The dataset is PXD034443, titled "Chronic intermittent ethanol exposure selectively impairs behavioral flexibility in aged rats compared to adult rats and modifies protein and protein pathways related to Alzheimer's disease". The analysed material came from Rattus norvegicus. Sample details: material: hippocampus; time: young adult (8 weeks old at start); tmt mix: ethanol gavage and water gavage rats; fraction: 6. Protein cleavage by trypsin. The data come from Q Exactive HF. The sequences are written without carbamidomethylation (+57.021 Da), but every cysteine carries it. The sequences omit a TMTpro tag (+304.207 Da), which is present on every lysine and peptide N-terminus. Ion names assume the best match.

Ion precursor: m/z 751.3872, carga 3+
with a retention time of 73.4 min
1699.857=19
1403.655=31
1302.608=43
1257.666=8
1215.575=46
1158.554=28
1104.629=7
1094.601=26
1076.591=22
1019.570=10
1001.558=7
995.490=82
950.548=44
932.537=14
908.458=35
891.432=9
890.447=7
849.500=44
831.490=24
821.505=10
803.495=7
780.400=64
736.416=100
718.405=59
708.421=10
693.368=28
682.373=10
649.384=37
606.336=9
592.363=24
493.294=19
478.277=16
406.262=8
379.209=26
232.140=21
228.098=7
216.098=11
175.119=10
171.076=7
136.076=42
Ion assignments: 175.119: y1+ +R; 232.140: y2+ +G; 379.209: y3+ +F; 478.277: y4+ +V; 606.336: y5+ +Q; 693.368: y6+ +S; 780.400: y7+ +S; 908.458: y8+ +Q; 995.490: y9+ +S; 1158.554: y10+ +Y; 1215.575: y11+ +G; 1302.608: y12+ +S; 1403.655: y13+ +T; 406.262: b1+ +T; 493.294: b2+ +S; 592.363: b3+ +V; 649.384: b4+ +G; 736.416: b5+ +S; 849.500: b6+ +I; 950.548: b7+ +T; 1094.601: b9+ +SG; 1257.666: b10+ +Y; 890.447: y8-H2O+; 891.432: y8-NH3+; 718.405: b5-H2O+; 831.490: b6-H2O+; 932.537: b7-H2O+; 1019.570: b8-H2O+; 1076.591: b9-H2O+; 708.421: a5+; 821.505: a6+; 216.098: SQ internal; 136.076: imm Y
First choice: TSVGSITSGYSQSSQVFGR (confidence 0.99)
Calculated mass: 2251.1405 Da | Precursor mass error: -0.3 ppm | Explained intensity: 94% | Bond coverage: 18 of 18 | Protein: Neurofilament light polypeptide (Nefl, P19527) | Neutral mass: 2251.140 Da | Specificity: one end was not made by the enzyme